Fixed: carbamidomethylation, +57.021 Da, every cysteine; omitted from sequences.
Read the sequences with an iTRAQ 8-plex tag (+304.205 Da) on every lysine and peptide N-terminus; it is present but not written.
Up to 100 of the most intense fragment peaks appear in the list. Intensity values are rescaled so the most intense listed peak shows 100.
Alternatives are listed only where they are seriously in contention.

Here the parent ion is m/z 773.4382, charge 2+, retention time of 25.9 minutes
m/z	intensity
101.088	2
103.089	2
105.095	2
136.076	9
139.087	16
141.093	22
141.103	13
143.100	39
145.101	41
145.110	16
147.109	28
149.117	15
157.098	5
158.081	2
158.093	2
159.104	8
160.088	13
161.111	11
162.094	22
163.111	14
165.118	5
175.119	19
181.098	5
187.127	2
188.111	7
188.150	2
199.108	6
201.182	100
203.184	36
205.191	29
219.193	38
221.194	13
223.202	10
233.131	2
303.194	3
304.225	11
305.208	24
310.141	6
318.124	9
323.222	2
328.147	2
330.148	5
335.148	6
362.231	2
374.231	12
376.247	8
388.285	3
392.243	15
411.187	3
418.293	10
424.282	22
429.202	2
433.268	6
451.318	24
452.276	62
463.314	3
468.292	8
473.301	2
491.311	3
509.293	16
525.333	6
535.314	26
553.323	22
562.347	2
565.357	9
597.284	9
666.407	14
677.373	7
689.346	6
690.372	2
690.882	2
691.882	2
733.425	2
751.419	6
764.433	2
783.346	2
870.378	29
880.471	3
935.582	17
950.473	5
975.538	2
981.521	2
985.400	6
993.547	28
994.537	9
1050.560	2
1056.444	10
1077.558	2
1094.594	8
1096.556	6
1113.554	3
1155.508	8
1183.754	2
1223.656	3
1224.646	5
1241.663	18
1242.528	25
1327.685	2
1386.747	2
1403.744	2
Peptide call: FTPTETNK
ID confidence: 95%
Formula: C55[13C]14H112N16[15N]2O21
Theoretical neutral mass: 1544.8660 Da
Mass error: -2.7 ppm
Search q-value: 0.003
Organism: Homo sapiens
Stretches of unproven order: P3-T4
Peak identities:
451.318 → y1
565.357 → y2
666.407 → y3
993.547 → y6
1094.594 → y7
452.276 → b1
553.323 → b2
751.419 → b4
880.471 → b5
981.521 → b6
975.538 → y6-H2O
535.314 → b2-H2O
733.425 → b4-H2O
1077.558 → b7-H2O
424.282 → a1
525.333 → a2
764.433 → p-H2O 2+
310.141 → internal PTE-H2O
328.147 → internal PTE

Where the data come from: Organism of origin: Homo sapiens. The study looks for proteins that differ in uterosacral ligament connective tissue between women with pelvic organ prolapse and control women. Tissue from four prolapse patients and four controls was labelled with iTRAQ, and the labelled samples were pooled and analysed together; candidates were checked by western blot. Experimental condition: material: uterosacral ligament connective tissue. The enzyme used for digestion was trypsin. Tandem mass spectra were obtained on Q Exactive.